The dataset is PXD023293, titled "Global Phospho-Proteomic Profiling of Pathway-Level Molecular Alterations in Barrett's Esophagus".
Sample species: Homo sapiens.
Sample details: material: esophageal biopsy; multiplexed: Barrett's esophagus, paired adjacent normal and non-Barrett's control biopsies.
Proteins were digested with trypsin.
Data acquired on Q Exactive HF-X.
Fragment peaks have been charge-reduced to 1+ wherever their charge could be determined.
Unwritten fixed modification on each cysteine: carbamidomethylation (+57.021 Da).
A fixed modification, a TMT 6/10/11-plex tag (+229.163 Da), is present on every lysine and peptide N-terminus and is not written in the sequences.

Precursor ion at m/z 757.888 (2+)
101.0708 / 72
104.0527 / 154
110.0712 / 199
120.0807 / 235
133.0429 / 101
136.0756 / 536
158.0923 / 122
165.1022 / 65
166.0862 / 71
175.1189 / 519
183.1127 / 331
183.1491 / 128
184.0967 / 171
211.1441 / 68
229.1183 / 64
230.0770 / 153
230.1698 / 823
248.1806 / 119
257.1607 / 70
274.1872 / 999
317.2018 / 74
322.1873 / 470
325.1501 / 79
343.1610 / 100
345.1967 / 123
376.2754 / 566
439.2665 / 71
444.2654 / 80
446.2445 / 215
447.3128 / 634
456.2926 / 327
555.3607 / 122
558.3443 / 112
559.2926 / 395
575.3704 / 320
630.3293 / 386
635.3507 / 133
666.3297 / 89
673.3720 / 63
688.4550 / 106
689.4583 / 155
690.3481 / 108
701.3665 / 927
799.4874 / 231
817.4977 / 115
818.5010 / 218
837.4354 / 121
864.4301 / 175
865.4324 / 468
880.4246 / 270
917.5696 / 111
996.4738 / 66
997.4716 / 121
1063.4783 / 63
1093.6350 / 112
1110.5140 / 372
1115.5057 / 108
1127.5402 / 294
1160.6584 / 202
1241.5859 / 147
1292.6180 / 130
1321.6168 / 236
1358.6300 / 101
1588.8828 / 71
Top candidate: SEYGVDVFDVR (confidence 0.99)
Mods: only the fixed ones | Elemental formula: C65[13C]4H104N15[15N]O22 | Theoretical neutral mass: 1513.7616 Da | Cleavages seen: 6 of 10 | Source protein: Serine/threonine-protein kinase MRCK beta (CDC42BPB, Q9Y5S2) | Precursor neutral mass: 1513.761 Da | Specificity: one end was not made by the enzyme | Stretches of unproven order: Y3-G4, V5-D6, V7-D9
Fragment matches: imm F 120.0807, imm Y 136.0756, y1-NH3 158.0923, y1 175.1189, whole tag 230.1698, y2-NH3 257.1607, y2 274.1872, b1 317.2018, b2 446.2445, y5 635.3507, b4 666.3297, b6 880.4246, b9 1241.5859